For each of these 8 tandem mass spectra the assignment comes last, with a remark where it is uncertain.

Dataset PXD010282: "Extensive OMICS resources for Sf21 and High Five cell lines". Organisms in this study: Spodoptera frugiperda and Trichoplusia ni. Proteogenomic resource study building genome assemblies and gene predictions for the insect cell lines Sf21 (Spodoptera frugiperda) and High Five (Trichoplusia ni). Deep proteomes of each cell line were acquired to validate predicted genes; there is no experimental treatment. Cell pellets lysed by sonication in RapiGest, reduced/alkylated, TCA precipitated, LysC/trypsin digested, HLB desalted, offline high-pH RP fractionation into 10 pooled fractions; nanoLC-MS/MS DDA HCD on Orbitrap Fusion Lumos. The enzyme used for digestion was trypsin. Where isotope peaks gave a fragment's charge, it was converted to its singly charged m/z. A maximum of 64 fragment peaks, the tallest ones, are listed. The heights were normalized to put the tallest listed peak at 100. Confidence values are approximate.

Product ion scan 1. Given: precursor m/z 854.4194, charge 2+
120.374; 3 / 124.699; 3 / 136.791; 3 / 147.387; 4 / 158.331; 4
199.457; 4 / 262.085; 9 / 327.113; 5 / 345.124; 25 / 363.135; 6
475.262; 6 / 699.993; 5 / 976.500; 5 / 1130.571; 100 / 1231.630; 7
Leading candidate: C[Carbamidomethyl]TTITPGGVASSTPTEK via the M+1 peak
ID confidence: 0.90
Modified residues: carbamidomethylation on C1; Cleavages seen: 5 of 16; Taxon: Trichoplusia ni; Residues whose order the peaks leave open: C1-T2, P6-G7, G8-K17
Fragment assignments: 262.085 [b2]; 345.124 [b3-H2O]; 363.135 [b3]; 976.500 [y10]; 1130.571 [y12]; 1231.630 [y13]

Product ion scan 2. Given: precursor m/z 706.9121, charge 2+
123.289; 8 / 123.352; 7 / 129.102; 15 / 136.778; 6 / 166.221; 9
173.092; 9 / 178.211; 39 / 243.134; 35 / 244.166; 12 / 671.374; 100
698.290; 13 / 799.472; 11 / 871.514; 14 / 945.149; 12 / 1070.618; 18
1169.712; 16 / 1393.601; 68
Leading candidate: LEVSLAKPPSDKK via the M+1 peak
ID confidence: 0.90
Modified residues: none; Cleavages seen: 4 of 12; Residues whose order the peaks leave open: L1-E2, S4-A6, P8-K13
Fragment assignments: 129.102 [y1-H2O]; 243.134 [b2]; 671.374 [y6]; 799.472 [y7]; 1070.618 [y10]; 1169.712 [y11]

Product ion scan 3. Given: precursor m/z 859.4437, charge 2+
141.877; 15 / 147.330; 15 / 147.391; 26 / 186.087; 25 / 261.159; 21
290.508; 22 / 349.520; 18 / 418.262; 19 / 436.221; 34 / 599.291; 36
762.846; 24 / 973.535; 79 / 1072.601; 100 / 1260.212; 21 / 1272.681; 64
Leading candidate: ANSTAAEVNAEQLSALK via the M+1 peak
ID confidence: 0.45
Runners-up: ANSTAAEVDAQQLSALK via the M+1 peak, probability 0.45
Different peptides fit this precursor.
Fragment assignments, taking the likeliest candidate: 186.087 [b2]; 418.262 [y4]; 973.535 [y9]; 1072.601 [y10]; 1272.681 [y12]

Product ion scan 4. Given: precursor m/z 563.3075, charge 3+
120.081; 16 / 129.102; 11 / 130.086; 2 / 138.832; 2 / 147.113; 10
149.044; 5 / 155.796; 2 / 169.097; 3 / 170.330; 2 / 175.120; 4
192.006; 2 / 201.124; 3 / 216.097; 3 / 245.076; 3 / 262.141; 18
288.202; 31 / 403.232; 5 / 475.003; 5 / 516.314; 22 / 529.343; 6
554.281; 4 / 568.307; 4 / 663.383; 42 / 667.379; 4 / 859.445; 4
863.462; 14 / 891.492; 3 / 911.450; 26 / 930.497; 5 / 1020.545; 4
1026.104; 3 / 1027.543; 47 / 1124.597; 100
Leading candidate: NDKPLVEDLFLDLR via the M+1 peak
ID confidence: 0.99
Modified residues: none; Cleavages seen: 9 of 13; Residues whose order the peaks leave open: N1-L5
Fragment assignments: 120.081 [Imm-F]; 175.120 [y1]; 288.202 [y2]; 403.232 [y3]; 516.314 [y4]; 554.281 [int PLVED]; 568.307 [b5]; 663.383 [y5]; 667.379 [b6]; 891.492 [y7]; 911.450 [b8]; 1020.545 [y8]

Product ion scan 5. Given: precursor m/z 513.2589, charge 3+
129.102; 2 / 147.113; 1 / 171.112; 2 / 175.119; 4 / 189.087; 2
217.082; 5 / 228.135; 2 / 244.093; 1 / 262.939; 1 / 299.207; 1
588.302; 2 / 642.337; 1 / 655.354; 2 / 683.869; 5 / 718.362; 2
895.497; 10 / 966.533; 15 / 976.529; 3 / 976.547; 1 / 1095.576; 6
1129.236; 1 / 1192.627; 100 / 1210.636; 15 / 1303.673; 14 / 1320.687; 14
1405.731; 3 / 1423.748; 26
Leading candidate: TDQPEAPRPMAPAR via the M+1 peak
ID confidence: 0.99
Modified residues: none; Cleavages seen: 8 of 13; Taxon: Trichoplusia ni; Residues whose order the peaks leave open: P7-R8, P9-A13
Fragment assignments: 175.119 [y1]; 189.087 [a2]; 217.082 [b2]; 244.093 [int DQ]; 588.302 [y11-NH3²⁺]; 642.337 [y6]; 718.362 [y13²⁺]; 895.497 [y8]; 966.533 [y9]; 1095.576 [y10]; 1192.627 [y11]; 1303.673 [y12-NH3]; 1320.687 [y12]

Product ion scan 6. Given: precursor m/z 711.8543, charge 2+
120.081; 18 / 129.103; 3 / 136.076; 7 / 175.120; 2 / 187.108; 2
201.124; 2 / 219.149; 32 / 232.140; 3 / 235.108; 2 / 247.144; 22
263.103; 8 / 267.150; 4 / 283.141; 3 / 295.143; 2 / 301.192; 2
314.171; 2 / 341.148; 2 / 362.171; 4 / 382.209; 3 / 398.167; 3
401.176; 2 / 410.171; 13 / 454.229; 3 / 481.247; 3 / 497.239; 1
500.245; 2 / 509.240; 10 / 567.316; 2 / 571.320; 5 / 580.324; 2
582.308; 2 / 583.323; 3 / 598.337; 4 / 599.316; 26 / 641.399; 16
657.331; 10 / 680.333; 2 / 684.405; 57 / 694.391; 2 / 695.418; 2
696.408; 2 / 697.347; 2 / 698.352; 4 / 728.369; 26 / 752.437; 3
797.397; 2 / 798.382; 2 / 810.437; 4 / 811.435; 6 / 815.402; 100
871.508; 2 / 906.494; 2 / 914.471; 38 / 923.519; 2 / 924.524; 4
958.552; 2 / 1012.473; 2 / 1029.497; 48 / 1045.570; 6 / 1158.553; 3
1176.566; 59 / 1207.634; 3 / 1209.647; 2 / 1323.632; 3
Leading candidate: VFFDVSAD[Dehydrated]GSALGR
ID confidence: 0.50
Runners-up: VFFDVSADGS[Dehydrated]ALGR, probability 0.35
The peaks do not settle the modification site.
Taxon: Trichoplusia ni
Fragment assignments, taking the likeliest candidate: 120.081 [Imm-F]; 175.120 [y1]; 187.108 [int VS]; 219.149 [a2]; 232.140 [y2]; 235.108 [int FD-CO]; 247.144 [b2]; 263.103 [int FD]; 267.150 [int FF-CO]; 295.143 [int FF]; 362.171 [int FDV]; 410.171 [int FFD]; 481.247 [a4]; 509.240 [b4]; 657.331 [y7]; 728.369 [y8]; 797.397 [y9-H2O]; 798.382 [y9-NH3]; 815.402 [y9]; 914.471 [y10]; 1012.473 [y11-NH3]; 1029.497 [y11]; 1158.553 [y12-H2O]; 1176.566 [y12]; 1323.632 [y13]

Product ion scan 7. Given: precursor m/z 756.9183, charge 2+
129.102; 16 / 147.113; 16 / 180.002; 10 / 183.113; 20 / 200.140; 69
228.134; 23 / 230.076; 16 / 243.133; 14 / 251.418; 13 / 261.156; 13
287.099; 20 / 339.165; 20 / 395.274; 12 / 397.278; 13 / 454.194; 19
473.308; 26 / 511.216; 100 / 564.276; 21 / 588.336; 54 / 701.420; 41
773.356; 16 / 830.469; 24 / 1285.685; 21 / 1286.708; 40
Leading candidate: QVLENVEIN[Deamidated]NVIK
ID confidence: 0.95
Modified residues: deamidation on N9; Precursor mass error: +1.7 ppm; Cleavages seen: 6 of 12; Taxon: Trichoplusia ni; Residues whose order the peaks leave open: Q1-V2, L3-V6, N10-I12
Fragment assignments: 129.102 [y1-H2O]; 147.113 [y1]; 200.140 [a2]; 228.134 [b2]; 230.076 [int N[Deamidated]N]; 243.133 [int LE]; 473.308 [y4]; 588.336 [y5]; 701.420 [y6]; 830.469 [y7]

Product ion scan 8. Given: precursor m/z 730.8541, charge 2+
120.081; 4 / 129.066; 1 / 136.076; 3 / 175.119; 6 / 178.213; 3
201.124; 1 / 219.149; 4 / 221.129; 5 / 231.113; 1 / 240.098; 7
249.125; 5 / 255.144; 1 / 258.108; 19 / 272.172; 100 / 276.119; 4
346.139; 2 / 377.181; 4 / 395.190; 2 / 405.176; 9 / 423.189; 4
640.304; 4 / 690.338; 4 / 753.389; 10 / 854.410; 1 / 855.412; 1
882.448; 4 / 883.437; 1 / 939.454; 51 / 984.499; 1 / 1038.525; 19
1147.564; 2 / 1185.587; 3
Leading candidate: SSTFVGEIN[Ammonia-loss]GVDPR
ID confidence: 0.70
Fragment assignments: 120.081 [Imm-F]; 175.119 [y1]; 221.129 [int TF-CO]; 231.113 [int TF-H2O]; 249.125 [int TF]; 255.144 [y2-NH3]; 258.108 [b3-H2O]; 272.172 [y2]; 276.119 [b3]; 395.190 [a4]; 405.176 [b4-H2O]; 423.189 [b4]; 640.304 [y6]; 753.389 [y7]; 939.454 [y9]; 1038.525 [y10]; 1185.587 [y11]